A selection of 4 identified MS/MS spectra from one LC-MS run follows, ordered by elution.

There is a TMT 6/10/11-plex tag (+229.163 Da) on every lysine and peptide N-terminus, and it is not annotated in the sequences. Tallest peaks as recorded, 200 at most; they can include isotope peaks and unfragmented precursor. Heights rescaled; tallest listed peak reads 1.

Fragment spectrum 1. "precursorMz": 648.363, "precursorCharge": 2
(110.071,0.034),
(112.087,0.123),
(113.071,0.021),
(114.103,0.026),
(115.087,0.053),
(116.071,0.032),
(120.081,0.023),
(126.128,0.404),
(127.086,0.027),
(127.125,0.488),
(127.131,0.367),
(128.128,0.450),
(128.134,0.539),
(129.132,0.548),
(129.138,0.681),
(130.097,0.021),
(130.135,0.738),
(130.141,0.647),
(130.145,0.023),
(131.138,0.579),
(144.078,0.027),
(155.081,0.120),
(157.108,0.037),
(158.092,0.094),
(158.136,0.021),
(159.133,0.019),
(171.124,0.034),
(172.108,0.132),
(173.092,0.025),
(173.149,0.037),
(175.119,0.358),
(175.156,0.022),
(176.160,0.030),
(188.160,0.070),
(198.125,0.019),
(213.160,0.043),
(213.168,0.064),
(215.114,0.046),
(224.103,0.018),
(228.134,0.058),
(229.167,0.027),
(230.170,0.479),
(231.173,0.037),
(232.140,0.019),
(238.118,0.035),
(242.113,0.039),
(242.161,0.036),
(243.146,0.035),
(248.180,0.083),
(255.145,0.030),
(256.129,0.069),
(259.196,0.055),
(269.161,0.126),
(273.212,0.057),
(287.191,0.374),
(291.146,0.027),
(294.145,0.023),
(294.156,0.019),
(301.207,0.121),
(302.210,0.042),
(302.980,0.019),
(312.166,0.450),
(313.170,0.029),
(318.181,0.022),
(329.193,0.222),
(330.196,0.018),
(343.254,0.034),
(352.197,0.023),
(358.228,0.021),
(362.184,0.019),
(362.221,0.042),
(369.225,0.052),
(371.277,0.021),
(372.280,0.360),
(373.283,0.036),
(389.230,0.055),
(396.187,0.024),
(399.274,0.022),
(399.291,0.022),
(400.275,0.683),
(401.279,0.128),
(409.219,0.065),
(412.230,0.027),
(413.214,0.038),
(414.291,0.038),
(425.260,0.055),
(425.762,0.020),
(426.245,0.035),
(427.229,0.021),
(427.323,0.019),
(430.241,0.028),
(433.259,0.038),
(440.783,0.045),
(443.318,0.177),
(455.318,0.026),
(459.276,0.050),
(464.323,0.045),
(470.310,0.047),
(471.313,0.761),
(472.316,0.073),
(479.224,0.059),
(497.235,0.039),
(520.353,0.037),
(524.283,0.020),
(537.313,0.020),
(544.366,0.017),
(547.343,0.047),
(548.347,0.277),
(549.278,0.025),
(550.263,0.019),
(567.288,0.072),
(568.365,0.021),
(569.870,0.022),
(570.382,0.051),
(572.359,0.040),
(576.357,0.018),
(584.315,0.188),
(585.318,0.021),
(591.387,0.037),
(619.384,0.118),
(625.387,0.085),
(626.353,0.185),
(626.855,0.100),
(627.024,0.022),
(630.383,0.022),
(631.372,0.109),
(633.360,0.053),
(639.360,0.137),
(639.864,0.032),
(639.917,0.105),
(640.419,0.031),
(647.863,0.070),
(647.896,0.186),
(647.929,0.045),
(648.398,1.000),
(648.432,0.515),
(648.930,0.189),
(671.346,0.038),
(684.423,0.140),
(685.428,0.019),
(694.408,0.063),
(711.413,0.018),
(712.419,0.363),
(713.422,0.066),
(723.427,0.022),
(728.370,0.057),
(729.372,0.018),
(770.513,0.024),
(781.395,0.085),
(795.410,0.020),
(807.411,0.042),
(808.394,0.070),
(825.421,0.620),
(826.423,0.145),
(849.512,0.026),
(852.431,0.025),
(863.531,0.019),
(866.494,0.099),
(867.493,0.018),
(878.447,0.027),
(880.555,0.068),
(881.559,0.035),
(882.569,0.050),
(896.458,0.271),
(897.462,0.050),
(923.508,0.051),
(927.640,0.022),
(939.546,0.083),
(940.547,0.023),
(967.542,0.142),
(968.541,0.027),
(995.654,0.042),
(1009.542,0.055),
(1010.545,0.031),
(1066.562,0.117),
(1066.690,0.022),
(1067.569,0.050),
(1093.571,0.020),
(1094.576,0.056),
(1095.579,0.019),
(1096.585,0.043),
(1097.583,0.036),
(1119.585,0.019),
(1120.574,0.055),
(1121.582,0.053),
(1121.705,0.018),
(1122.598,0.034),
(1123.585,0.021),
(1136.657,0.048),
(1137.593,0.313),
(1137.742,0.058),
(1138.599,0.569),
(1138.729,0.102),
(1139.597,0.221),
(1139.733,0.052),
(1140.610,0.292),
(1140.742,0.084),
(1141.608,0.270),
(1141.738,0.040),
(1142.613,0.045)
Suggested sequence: GLAPGSPGTPGR, probability 0.99
Modifications: only the fixed ones
Elemental formula: C53[13C]4H95N16[15N]O17
Calculated mass: 1294.7196 Da
Backbone bonds with an ion: 10 of 11
Protein: Alpha-protein kinase 3 (ZNF592, A0A3Q2H1S7)
Residues: 1300-1311
Species: Equus caballus
Observed mass: 1294.711 Da
Identified fragments:
* 112.087 = immonium R-NH3
* 126.128 = tag reporter
* 127.086 = int PG-CO
* 127.125 = tag reporter
* 127.131 = tag reporter
* 128.128 = tag reporter
* 128.134 = tag reporter
* 129.132 = tag reporter
* 129.138 = tag reporter
* 130.135 = tag reporter
* 130.141 = tag reporter
* 130.145 = tag reporter
* 131.138 = tag reporter
* 155.081 = int PG
* 157.108 = y1-H2O
* 158.092 = y1-NH3
* 175.119 = y1
* 215.114 = y2-NH3
* 224.103 = int PGS-H2O
* 230.170 = cleaved tag
* 231.173 = cleaved tag iso1
* 232.140 = y2
* 238.118 = int PGT-H2O
* 242.113 = int PGS
* 256.129 = int PGT
* 259.196 = a1
* 287.191 = b1
* 312.166 = y3-NH3
* 313.170 = y3-NH3 iso1
* 329.193 = y3
* 330.196 = y3 iso1
* 372.280 = a2
* 373.283 = a2 iso1
* 396.187 = int PGSPG
* 400.275 = b2
* 401.279 = b2 iso1
* 412.230 = y4-H2O
* 413.214 = y9^2
* 430.241 = y4
* 443.318 = a3
* 471.313 = b3
* 472.316 = b3 iso1
* 497.235 = int PGSPGT
* 567.288 = y6-NH3
* 568.365 = b4
* 584.315 = y6
* 585.318 = y6 iso1
* 625.387 = b5
* 639.360 = precursor-H2O^2
* 639.864 = precursor-H2O^2 iso1
* 671.346 = y7
* 684.423 = a6
* 685.428 = a6 iso1
* 694.408 = b6-H2O
* 712.419 = b6
* 713.422 = b6 iso1
* 728.370 = y8
* 729.372 = y8 iso1
* 807.411 = y9-H2O
* 808.394 = y9-NH3
* 825.421 = y9
* 826.423 = y9 iso1
* 866.494 = b8
* 867.493 = b8 iso1
* 878.447 = y10-H2O
* 896.458 = y10
* 897.462 = y10 iso1
* 939.546 = a9
* 940.547 = a9 iso1
* 967.542 = b9
* 968.541 = b9 iso1
* 1009.542 = y11
* 1010.545 = y11 iso1

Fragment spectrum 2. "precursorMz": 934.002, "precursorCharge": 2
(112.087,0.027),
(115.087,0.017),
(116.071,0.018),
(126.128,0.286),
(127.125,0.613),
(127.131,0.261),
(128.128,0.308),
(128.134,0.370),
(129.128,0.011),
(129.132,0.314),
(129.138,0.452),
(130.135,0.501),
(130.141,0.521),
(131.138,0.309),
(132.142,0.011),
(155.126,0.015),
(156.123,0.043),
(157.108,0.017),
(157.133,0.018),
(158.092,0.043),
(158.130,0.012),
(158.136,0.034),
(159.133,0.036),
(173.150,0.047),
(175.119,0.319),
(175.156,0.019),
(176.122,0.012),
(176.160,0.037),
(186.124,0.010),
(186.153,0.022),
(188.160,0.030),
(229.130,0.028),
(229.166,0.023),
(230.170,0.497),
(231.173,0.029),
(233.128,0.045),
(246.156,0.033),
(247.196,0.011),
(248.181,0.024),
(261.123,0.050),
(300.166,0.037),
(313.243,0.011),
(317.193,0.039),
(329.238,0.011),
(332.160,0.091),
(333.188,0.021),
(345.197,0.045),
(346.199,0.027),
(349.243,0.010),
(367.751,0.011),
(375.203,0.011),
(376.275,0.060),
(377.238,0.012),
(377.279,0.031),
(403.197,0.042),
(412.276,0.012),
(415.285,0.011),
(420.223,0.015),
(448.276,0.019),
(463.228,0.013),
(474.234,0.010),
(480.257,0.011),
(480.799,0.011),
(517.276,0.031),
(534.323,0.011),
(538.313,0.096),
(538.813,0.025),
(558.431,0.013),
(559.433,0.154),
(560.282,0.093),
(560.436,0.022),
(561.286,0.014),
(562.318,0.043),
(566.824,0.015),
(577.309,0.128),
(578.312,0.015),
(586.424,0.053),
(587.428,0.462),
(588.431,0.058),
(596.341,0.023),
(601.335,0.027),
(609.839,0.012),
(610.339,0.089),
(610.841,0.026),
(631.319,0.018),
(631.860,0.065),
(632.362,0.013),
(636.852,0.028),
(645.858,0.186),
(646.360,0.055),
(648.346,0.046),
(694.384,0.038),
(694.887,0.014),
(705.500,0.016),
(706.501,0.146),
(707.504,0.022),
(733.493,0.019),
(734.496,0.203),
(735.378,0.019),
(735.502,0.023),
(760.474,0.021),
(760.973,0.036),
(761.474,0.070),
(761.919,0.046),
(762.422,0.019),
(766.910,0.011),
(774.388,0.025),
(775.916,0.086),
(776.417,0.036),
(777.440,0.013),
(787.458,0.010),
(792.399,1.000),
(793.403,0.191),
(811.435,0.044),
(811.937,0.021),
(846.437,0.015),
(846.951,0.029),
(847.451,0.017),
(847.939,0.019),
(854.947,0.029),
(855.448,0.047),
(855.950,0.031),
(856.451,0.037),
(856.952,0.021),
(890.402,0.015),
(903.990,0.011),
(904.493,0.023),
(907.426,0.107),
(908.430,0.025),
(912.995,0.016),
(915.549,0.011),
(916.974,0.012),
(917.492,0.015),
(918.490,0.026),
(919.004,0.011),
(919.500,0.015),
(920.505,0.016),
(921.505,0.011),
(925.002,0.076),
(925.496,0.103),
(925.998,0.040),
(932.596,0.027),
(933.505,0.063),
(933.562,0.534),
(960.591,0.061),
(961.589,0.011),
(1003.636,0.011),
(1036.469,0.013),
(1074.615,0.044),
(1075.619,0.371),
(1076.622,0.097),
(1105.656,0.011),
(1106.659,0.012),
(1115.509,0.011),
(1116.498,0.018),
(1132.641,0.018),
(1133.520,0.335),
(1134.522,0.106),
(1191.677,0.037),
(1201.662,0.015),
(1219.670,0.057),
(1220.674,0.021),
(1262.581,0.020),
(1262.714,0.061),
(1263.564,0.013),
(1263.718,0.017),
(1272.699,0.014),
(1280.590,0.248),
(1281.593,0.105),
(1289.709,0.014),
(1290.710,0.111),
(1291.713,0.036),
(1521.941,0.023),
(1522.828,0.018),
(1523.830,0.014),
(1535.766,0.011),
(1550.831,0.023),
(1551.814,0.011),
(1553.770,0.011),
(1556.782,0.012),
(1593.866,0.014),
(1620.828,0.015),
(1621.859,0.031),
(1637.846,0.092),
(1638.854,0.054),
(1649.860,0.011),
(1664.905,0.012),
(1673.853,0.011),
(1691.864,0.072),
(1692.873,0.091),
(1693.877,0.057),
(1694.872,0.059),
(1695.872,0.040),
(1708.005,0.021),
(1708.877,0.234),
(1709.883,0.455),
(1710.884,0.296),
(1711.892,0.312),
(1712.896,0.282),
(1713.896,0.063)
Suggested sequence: KFPEDGSAPYAAR, probability 0.99
Modifications: only the fixed ones
Elemental formula: C79[13C]8H133N19[15N]2O24
Calculated mass: 1866.0041 Da
Backbone bonds with an ion: 12 of 12
Observed mass: 1865.989 Da
Identified fragments:
* 112.087 = immonium R-NH3
* 126.128 = tag reporter
* 127.125 = tag reporter
* 127.131 = tag reporter
* 128.128 = tag reporter
* 128.134 = tag reporter
* 129.128 = tag reporter
* 129.132 = tag reporter
* 129.138 = tag reporter
* 130.135 = tag reporter
* 130.141 = tag reporter
* 131.138 = tag reporter
* 132.142 = tag reporter iso1
* 157.108 = y1-H2O
* 158.092 = y1-NH3
* 175.119 = y1
* 176.122 = y1 iso1
* 229.130 = y2-NH3
* 230.170 = cleaved tag
* 231.173 = cleaved tag iso1
* 233.128 = int PY-CO
* 246.156 = y2
* 261.123 = int PY
* 300.166 = y3-NH3
* 317.193 = y3
* 332.160 = int APY
* 403.197 = int APYA
* 463.228 = y4-NH3
* 480.257 = y4
* 559.433 = a1
* 560.282 = y5-NH3
* 560.436 = a1 iso1
* 561.286 = y5-NH3 iso1
* 566.824 = b6^2
* 577.309 = y5
* 578.312 = y5 iso1
* 587.428 = b1
* 588.431 = b1 iso1
* 601.335 = b7-H2O^2
* 610.339 = b7^2
* 610.841 = b7^2 iso1
* 631.319 = y6-NH3
* 636.852 = b8-H2O^2
* 645.858 = b8^2
* 646.360 = b8^2 iso1
* 648.346 = y6
* 694.384 = b9^2
* 694.887 = b9^2 iso1
* 706.501 = a2
* 707.504 = a2 iso1
* 734.496 = b2
* 735.378 = y7
* 735.502 = b2 iso1
* 766.910 = b10-H2O^2
* 774.388 = y8-H2O
* 775.916 = b10^2
* 776.417 = b10^2 iso1
* 792.399 = y8
* 793.403 = y8 iso1
* 811.435 = b11^2
* 811.937 = b11^2 iso1
* 846.951 = b12^2
* 847.451 = b12^2 iso1
* 847.939 = b12^2 iso2
* 890.402 = y9-NH3
* 907.426 = y9
* 908.430 = y9 iso1
* 925.002 = precursor-H2O^2
* 925.496 = precursor-NH3^2
* 925.998 = precursor-NH3^2 iso1
* 932.596 = a4
* 960.591 = b4
* 961.589 = b4 iso1
* 1036.469 = y10
* 1075.619 = b5
* 1076.622 = b5 iso1
* 1115.509 = y11-H2O
* 1116.498 = y11-NH3
* 1132.641 = b6
* 1133.520 = y11
* 1134.522 = y11 iso1
* 1191.677 = a7
* 1201.662 = b7-H2O
* 1219.670 = b7
* 1220.674 = b7 iso1
* 1262.581 = y12-H2O
* 1262.714 = a8
* 1263.564 = y12-NH3
* 1263.718 = a8 iso1
* 1272.699 = b8-H2O
* 1280.590 = y12
* 1281.593 = y12 iso1
* 1290.710 = b8
* 1291.713 = b8 iso1
* 1522.828 = a10
* 1523.830 = a10 iso1
* 1550.831 = b10
* 1551.814 = b10 iso1
* 1593.866 = a11
* 1621.859 = b11

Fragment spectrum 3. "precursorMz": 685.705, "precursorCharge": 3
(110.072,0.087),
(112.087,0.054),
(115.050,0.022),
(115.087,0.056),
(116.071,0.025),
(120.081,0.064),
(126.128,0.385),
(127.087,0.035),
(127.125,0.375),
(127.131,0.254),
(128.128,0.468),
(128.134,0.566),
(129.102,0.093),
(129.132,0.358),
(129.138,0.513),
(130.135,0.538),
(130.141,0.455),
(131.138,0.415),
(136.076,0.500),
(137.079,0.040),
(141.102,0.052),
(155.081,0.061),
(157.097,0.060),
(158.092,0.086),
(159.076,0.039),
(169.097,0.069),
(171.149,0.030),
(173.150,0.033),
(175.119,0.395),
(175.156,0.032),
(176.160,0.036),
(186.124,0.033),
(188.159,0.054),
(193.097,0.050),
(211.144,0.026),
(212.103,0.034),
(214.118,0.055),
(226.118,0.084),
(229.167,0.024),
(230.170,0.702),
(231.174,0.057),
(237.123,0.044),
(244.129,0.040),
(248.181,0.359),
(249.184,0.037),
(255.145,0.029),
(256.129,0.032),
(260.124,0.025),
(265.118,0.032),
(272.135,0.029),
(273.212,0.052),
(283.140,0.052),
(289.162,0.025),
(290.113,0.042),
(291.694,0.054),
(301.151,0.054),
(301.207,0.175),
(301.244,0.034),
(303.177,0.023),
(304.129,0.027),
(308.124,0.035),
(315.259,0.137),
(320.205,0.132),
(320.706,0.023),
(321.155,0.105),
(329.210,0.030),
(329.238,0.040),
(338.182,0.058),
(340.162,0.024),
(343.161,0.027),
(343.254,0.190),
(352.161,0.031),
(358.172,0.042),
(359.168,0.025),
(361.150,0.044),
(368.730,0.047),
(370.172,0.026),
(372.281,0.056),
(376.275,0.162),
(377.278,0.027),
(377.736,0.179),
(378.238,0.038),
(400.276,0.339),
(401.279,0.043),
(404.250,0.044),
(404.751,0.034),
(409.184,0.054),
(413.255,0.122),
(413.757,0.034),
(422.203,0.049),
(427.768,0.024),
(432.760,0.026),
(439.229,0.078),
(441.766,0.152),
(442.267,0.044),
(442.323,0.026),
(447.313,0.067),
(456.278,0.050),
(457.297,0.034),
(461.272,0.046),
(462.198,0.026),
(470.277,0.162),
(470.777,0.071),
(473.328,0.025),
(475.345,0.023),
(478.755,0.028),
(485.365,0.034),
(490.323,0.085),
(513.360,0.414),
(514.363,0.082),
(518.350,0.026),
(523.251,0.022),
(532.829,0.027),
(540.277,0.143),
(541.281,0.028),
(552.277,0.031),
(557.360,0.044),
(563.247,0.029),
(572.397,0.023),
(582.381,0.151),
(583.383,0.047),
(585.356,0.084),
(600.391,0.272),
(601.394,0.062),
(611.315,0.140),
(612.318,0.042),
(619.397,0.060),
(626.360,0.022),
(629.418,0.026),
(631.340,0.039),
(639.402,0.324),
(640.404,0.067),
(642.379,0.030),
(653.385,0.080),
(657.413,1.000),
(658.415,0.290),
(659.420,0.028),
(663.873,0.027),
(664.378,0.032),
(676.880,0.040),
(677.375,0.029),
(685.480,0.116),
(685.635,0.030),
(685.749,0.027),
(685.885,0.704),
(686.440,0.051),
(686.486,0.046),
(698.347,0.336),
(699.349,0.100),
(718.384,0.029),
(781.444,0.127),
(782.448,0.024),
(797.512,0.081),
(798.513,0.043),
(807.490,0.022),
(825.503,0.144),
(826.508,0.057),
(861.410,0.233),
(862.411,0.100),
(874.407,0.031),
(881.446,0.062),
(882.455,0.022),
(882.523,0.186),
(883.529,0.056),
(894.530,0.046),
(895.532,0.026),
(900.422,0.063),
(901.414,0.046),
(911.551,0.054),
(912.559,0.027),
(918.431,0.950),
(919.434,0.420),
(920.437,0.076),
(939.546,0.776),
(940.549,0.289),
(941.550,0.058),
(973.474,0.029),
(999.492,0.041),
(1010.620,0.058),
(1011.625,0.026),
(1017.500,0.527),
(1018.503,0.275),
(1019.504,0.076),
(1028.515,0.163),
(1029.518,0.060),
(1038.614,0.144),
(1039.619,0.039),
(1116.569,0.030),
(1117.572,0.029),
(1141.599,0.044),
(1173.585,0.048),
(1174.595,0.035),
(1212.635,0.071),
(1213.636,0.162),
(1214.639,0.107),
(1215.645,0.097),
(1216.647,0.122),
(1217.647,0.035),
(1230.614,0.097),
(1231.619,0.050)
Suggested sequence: AVLSGPAGGVVGYSATTYR, probability 0.99
Modifications: only the fixed ones
Elemental formula: C89[13C]4H148N23[15N]O28
Calculated mass: 2054.0999 Da
Backbone bonds with an ion: 17 of 18
Protein: 5-oxoprolinase, ATP-hydrolysing (OPLAH, A0A9L0RMX3)
Residues: 543-561
Species: Equus caballus
Observed mass: 2054.093 Da
Identified fragments:
* 112.087 = immonium R-NH3
* 115.050 = int GG
* 126.128 = tag reporter
* 127.087 = int GP-CO
* 127.125 = tag reporter
* 127.131 = tag reporter
* 128.128 = tag reporter
* 128.134 = tag reporter
* 129.102 = int GV-CO
* 129.132 = tag reporter
* 129.138 = tag reporter
* 130.135 = tag reporter
* 130.141 = tag reporter
* 131.138 = tag reporter
* 136.076 = immonium Y
* 137.079 = immonium Y iso1
* 141.102 = int PA-CO
* 155.081 = int GP
* 157.097 = int GV
* 158.092 = y1-NH3
* 159.076 = int SA
* 169.097 = int PA
* 175.119 = y1
* 214.118 = int GGV
* 226.118 = int GPA
* 230.170 = cleaved tag
* 231.174 = cleaved tag iso1
* 237.123 = int TY-CO
* 260.124 = int SAT
* 265.118 = int TY
* 273.212 = a1
* 283.140 = int GPAG
* 290.113 = int GYS-H2O
* 301.207 = b1
* 308.124 = int GYS
* 321.155 = y2-NH3
* 338.182 = y2
* 372.281 = a2
* 400.276 = b2
* 401.279 = b2 iso1
* 422.203 = y3-NH3
* 439.229 = y3
* 485.365 = a3
* 513.360 = b3
* 514.363 = b3 iso1
* 523.251 = y4-NH3
* 540.277 = y4
* 541.281 = y4 iso1
* 572.397 = a4
* 582.381 = b4-H2O
* 583.383 = b4-H2O iso1
* 600.391 = b4
* 601.394 = b4 iso1
* 611.315 = y5
* 612.318 = y5 iso1
* 629.418 = a5
* 639.402 = b5-H2O
* 640.404 = b5-H2O iso1
* 657.413 = b5
* 658.415 = b5 iso1
* 659.420 = b5 iso2
* 698.347 = y6
* 699.349 = y6 iso1
* 797.512 = a7
* 798.513 = a7 iso1
* 807.490 = b7-H2O
* 825.503 = b7
* 826.508 = b7 iso1
* 861.410 = y7
* 862.411 = y7 iso1
* 882.523 = b8
* 883.529 = b8 iso1
* 900.422 = y8-H2O
* 901.414 = y8-H2O iso1
* 911.551 = a9
* 912.559 = a9 iso1
* 918.431 = y8
* 919.434 = y8 iso1
* 920.437 = y8 iso2
* 939.546 = b9
* 940.549 = b9 iso1
* 941.550 = b9 iso2
* 999.492 = y9-H2O
* 1010.620 = a10
* 1011.625 = a10 iso1
* 1017.500 = y9
* 1018.503 = y9 iso1
* 1019.504 = y9 iso2
* 1038.614 = b10
* 1039.619 = b10 iso1
* 1116.569 = y10
* 1117.572 = y10 iso1
* 1173.585 = y11
* 1174.595 = y11 iso1
* 1230.614 = y12
* 1231.619 = y12 iso1

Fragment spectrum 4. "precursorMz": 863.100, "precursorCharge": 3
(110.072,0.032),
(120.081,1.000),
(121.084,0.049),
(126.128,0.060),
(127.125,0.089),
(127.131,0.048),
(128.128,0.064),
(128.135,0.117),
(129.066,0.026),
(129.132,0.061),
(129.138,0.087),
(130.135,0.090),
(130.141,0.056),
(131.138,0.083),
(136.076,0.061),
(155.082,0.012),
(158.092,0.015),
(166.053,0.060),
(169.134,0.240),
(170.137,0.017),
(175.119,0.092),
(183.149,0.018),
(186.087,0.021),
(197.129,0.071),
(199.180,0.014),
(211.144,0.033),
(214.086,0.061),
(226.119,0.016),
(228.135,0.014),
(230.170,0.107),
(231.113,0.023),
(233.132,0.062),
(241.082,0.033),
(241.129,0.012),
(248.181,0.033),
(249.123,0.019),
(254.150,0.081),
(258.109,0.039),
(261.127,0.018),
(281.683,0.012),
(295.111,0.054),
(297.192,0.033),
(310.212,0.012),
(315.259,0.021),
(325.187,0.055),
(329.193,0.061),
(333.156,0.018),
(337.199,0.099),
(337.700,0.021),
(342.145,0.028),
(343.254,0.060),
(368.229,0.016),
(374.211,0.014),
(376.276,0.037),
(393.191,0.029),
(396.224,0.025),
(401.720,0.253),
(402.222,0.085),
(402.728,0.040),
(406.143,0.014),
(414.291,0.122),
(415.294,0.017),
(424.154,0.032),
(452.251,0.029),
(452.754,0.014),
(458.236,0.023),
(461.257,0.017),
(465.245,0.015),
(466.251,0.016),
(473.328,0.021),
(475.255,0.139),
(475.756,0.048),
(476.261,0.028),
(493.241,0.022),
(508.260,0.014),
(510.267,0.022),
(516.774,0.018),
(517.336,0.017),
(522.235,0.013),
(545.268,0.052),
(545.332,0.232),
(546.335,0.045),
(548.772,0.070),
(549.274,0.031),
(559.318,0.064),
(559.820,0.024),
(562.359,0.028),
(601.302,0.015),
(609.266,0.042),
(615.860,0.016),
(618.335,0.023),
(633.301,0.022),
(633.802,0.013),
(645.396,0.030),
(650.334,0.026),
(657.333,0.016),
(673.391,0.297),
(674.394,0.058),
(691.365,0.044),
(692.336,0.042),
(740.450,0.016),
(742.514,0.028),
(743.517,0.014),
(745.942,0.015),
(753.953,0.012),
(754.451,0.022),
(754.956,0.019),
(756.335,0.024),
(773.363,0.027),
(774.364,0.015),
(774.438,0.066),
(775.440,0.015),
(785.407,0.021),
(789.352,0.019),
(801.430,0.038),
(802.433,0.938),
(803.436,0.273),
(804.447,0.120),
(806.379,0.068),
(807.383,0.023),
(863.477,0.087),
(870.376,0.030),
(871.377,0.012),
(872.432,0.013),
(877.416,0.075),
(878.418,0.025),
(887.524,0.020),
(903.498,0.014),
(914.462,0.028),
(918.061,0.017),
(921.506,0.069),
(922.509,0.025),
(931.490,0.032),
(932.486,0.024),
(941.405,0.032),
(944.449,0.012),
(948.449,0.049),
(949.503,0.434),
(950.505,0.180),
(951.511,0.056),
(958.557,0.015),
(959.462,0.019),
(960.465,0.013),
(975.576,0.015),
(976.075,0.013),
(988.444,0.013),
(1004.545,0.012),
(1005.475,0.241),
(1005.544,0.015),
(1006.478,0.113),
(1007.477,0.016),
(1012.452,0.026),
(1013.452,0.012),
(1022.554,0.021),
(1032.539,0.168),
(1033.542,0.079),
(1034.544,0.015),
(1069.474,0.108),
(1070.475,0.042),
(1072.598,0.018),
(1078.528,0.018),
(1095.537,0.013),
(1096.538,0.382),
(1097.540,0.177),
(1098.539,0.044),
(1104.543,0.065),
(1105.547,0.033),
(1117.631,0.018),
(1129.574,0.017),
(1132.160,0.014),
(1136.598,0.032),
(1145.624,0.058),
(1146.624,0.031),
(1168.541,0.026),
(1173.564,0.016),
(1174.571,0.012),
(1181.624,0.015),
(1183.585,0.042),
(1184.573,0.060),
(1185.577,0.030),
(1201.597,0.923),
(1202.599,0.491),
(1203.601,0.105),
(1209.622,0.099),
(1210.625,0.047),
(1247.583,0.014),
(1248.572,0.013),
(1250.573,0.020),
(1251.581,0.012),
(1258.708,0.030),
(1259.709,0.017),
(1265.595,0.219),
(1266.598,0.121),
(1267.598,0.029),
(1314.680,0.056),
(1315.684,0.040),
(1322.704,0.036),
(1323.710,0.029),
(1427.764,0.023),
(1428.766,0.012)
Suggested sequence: LAMQEFM[Oxidation]ILPVGAANFSEAM[Oxidation]R, probability 0.99
Modifications: oxidation on M7 and oxidation on M20
Elemental formula: C111[13C]4H184N27[15N]O33S3
Calculated mass: 2586.2847 Da
Backbone bonds with an ion: 18 of 20
Observed mass: 2586.278 Da
Identified fragments:
* 120.081 = immonium F
* 121.084 = immonium F iso1
* 126.128 = tag reporter
* 127.125 = tag reporter
* 127.131 = tag reporter
* 128.128 = tag reporter
* 128.135 = tag reporter
* 129.066 = int GA
* 129.132 = tag reporter
* 129.138 = tag reporter
* 130.135 = tag reporter
* 130.141 = tag reporter
* 131.138 = tag reporter
* 158.092 = y1-NH3
* 169.134 = int PV-CO
* 170.137 = int PV-CO iso1
* 175.119 = y1
* 183.149 = int LP-CO
* 186.087 = int AN
* 197.129 = int PV
* 211.144 = int LP
* 228.135 = int VGA
* 230.170 = cleaved tag
* 233.132 = int M[Oxidation]I-CO
* 254.150 = int PVG
* 258.109 = int QE
* 261.127 = int M[Oxidation]I
* 295.111 = int FM[Oxidation]
* 310.212 = int LPV
* 315.259 = a1
* 325.187 = int PVGA
* 329.193 = y3-CH4SO
* 333.156 = int ANF
* 343.254 = b1
* 374.211 = int M[Oxidation]IL
* 393.191 = y3
* 396.224 = int PVGAA
* 406.143 = int EFM[Oxidation]-H2O
* 414.291 = b2
* 415.294 = b2 iso1
* 424.154 = int EFM[Oxidation]
* 458.236 = y4-CH4SO
* 510.267 = int PVGAAN
* 517.336 = a3
* 522.235 = y4
* 545.268 = y5-CH4SO
* 545.332 = b3
* 546.335 = b3 iso1
* 601.302 = y12-CH4SO^2
* 609.266 = y5
* 633.301 = y12^2
* 633.802 = y12^2 iso1
* 645.396 = a4
* 673.391 = b4
* 674.394 = b4 iso1
* 692.336 = y6-CH4SO
* 756.335 = y6
* 774.438 = a5
* 775.440 = a5 iso1
* 785.407 = b5-NH3
* 802.433 = b5
* 803.436 = b5 iso1
* 804.447 = b5 iso2
* 806.379 = y7-CH4SO
* 807.383 = y7-CH4SO iso1
* 870.376 = y7
* 871.377 = y7 iso1
* 877.416 = y8-CH4SO
* 878.418 = y8-CH4SO iso1
* 921.506 = a6
* 922.509 = a6 iso1
* 931.490 = b6-H2O
* 932.486 = b6-H2O iso1
* 948.449 = y9-CH4SO
* 949.503 = b6
* 950.505 = b6 iso1
* 951.511 = b6 iso2
* 1005.475 = y10-CH4SO
* 1006.478 = y10-CH4SO iso1
* 1007.477 = y10-CH4SO iso2
* 1012.452 = y9
* 1013.452 = y9 iso1
* 1032.539 = b7-CH4SO
* 1033.542 = b7-CH4SO iso1
* 1034.544 = b7-CH4SO iso2
* 1069.474 = y10
* 1070.475 = y10 iso1
* 1078.528 = b7-H2O
* 1096.538 = b7
* 1097.540 = b7 iso1
* 1098.539 = b7 iso2
* 1104.543 = y11-CH4SO
* 1105.547 = y11-CH4SO iso1
* 1145.624 = b8-CH4SO
* 1146.624 = b8-CH4SO iso1
* 1168.541 = y11
* 1181.624 = a8
* 1201.597 = y12-CH4SO
* 1202.599 = y12-CH4SO iso1
* 1203.601 = y12-CH4SO iso2
* 1209.622 = b8
* 1210.625 = b8 iso1
* 1247.583 = y12-H2O
* 1248.572 = y12-H2O iso1
* 1258.708 = b9-CH4SO
* 1259.709 = b9-CH4SO iso1
* 1265.595 = y12
* 1266.598 = y12 iso1
* 1267.598 = y12 iso2
* 1314.680 = y13-CH4SO
* 1315.684 = y13-CH4SO iso1
* 1322.704 = b9
* 1323.710 = b9 iso1
* 1427.764 = y14-CH4SO
* 1428.766 = y14-CH4SO iso1

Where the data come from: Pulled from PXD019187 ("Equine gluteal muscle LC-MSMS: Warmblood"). The material is from Equus caballus. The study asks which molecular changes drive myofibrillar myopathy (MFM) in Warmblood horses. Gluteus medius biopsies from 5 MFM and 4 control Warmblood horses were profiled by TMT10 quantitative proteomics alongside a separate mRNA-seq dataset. Conditions of this sample: strain: Warmblood; material: gluteus medius muscle; mixed groups: myofibrillar myopathy and control horses in one TMT10 set; extract: RIPA buffer protein extract, tryptic peptides. Cleaved with trypsin. Measurements were performed with Q Exactive HF as the instrument.